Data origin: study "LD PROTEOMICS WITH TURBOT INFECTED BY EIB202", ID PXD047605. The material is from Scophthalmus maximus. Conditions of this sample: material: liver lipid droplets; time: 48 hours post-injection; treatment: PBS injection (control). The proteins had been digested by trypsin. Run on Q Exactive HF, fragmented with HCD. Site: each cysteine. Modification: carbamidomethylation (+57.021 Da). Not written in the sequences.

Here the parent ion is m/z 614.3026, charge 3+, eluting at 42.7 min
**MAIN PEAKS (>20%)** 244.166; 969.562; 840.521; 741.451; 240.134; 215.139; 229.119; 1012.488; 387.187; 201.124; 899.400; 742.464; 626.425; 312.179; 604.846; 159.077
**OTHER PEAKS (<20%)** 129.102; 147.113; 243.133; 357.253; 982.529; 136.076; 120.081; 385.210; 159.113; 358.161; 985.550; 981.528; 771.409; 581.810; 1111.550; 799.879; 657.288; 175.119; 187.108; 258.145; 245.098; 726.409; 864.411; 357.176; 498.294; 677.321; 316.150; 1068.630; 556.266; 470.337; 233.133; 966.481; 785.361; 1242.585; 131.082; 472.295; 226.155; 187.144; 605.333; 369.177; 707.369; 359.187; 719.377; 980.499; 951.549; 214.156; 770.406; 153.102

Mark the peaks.
175.12 -> y(1) +R; 312.18 -> y(2) +H; 657.29 -> y(5) +TED; 785.36 -> y(6) +Q; 899.40 -> y(7) +N; 1012.49 -> y(8) +L; 1111.55 -> y(9) +V; 1242.59 -> y(10) +M; 799.88 -> y(13)++ +DLQ; 864.41 -> y(14)++ +E; 243.13 -> b(2) +IE; 358.16 -> b(3) +D; 677.32 -> y(11)-NH3++; 215.14 -> a(2)

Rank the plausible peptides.
- IEDLQMVLNQTEDHR [99%]

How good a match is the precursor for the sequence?
Theory gives m/z 614.3001; the error is then +4.0 ppm.

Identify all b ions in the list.
b2 and b3.

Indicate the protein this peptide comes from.
V-type proton ATPase subunit a (SMAX5B_008603, A0A2U9CTP9), residues 336 to 350 (other genes whose proteins hold it: 2).